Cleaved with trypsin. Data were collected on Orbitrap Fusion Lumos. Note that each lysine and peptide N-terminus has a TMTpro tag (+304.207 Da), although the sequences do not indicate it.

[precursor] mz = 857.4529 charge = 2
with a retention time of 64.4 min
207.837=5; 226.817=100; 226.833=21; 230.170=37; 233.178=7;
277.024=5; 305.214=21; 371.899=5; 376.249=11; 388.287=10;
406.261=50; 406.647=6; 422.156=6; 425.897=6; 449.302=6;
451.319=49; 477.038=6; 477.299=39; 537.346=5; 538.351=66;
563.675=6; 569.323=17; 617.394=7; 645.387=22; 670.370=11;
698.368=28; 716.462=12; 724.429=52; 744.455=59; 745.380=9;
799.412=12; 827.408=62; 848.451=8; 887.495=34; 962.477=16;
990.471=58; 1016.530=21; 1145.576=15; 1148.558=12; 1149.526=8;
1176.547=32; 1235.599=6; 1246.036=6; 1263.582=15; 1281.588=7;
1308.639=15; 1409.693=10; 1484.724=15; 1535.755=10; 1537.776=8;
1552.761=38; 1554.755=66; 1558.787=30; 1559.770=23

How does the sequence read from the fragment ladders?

From precursor m/z 857.4529 and charge 2+, the neutral mass comes to 1712.891 Da.

y series, C-terminal residue first, counted from water plus a proton (19.018):
y1 451.319: +432.301 = K(+304.21)
y2 538.351: +87.032 = S
y3 724.429: +186.078 = W
y4 887.495: +163.066 = Y
y5 1016.530: +129.035 = E
y6 1145.576: +129.046 = E
y7 1308.639: +163.063 = Y
From the final y ion to the full peptide (MH+): 405.26 = T with the terminal +304.21

Stepping through the b ions from the N-terminus, beginning from a proton (1.007):
b1 406.261: +405.254 = T with the terminal +304.21
b2 569.323: +163.062 = Y
b3 698.368: +129.045 = E
b4 827.408: +129.040 = E
b5 990.471: +163.063 = Y
b6 1176.547: +186.076 = W
b7 1263.582: +87.035 = S
From the final b ion to the full peptide (MH+, water subtracted): 432.31 = K(+304.21)

Answer: the peptide is TYEEYWSK, with calculated mass 1712.891 Da.

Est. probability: 0.99
Marked peaks:
305.214	intact tag
406.261	b1
422.156	internal YEE
451.319	y1
538.351	y2
569.323	b2
670.370	a3
698.368	b3
724.429	y3
799.412	a4
827.408	b4
848.451	precursor-18(2+)
887.495	y4
962.477	a5
990.471	b5
1016.530	y5
1145.576	y6
1148.558	a6
1176.547	b6
1263.582	b7
1308.639	y7